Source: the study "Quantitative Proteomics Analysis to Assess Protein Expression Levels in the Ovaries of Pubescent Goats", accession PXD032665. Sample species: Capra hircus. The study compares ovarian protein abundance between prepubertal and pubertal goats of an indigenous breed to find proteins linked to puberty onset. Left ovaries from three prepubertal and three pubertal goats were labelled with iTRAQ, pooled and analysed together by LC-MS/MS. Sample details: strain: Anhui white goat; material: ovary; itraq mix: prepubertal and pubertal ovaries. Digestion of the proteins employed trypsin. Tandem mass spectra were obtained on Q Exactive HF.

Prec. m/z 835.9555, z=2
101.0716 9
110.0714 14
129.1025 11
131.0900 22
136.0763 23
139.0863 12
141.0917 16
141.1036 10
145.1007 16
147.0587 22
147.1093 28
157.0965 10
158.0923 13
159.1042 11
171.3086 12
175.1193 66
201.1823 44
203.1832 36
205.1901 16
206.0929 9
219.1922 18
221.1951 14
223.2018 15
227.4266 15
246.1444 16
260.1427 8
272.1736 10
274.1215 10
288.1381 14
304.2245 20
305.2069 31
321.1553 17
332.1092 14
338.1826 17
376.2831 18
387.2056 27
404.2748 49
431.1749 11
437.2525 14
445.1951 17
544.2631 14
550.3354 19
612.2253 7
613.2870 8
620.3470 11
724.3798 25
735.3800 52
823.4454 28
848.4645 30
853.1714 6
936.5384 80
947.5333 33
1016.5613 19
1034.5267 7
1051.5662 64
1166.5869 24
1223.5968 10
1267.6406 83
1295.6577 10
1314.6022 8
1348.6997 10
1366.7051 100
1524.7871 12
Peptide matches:
#1 [iTRAQ8plex]-VTDDLVC[Propionamide]LVYR (0.90)
Mods: an iTRAQ 8-plex tag on the N-terminus and propionamide on C7; Chemical formula: C67[13C]7H123N18[15N]O22S; Calculated monoisotopic mass: 1669.9016 Da; Precursor error: -3.1 ppm; Matched intensity: 54%; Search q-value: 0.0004; Organism: Capra hircus; Stretches of unproven order: none
Peak identities: [(1267.6406, "y10"), (936.5384, "y7"), (175.1193, "y1"), (1051.5662, "y8"), (735.3800, "b4"), (404.2748, "b1"), (947.5333, "b6"), (848.4645, "b5"), (823.4454, "y6"), (387.2056, "internal LVC[Propionamide]"), (724.3798, "y5"), (1166.5869, "y9"), (136.0763, "imm. Y"), (550.3354, "y4"), (376.2831, "a1"), (338.1826, "y2"), (445.1951, "internal TDDL"), (321.1553, "y2-NH3"), (288.1381, "internal C[Propionamide]L"), (437.2525, "y3"), (332.1092, "internal TDD"), (158.0923, "y1-NH3"), (620.3470, "b3"), (274.1215, "internal VC[Propionamide]"), (260.1427, "internal C[Propionamide]L-CO"), (1034.5267, "y8-NH3")]